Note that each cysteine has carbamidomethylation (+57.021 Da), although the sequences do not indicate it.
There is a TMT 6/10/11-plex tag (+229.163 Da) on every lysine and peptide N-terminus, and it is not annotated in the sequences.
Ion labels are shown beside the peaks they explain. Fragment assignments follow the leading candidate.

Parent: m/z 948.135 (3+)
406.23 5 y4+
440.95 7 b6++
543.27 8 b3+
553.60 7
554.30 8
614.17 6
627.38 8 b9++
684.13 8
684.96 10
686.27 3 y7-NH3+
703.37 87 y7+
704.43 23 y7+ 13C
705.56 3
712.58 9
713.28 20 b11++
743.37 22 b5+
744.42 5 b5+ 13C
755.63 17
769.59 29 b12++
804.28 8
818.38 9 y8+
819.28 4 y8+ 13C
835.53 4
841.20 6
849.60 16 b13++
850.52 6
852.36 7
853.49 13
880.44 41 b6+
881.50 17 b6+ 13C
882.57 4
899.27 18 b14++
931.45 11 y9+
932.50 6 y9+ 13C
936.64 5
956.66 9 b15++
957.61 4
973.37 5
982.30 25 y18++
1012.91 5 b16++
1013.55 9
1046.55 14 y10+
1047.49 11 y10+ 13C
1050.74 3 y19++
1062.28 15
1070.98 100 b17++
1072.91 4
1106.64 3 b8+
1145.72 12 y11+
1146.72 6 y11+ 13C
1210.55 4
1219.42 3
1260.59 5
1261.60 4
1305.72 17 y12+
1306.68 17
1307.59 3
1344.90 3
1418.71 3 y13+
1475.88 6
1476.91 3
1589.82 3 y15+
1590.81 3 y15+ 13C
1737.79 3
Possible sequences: {"AIEAEHPEFNGLCVDLDPTVSGSR": "99%"}
Mods: only the fixed ones; Calculated mass: 2841.3806 Da; Cleavages seen: 13 of 23; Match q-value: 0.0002; Protein's organism: Paratrimastix pyriformis

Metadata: Sample species: Paratrimastix pyriformis. Experimental condition: material: cells; tmt channels: differential centrifugation subcellular fractions (LOPIT). Protease: trypsin. Instrument: Orbitrap Fusion; fragmentation: CID. Fragment tolerance: 0.5 m/z.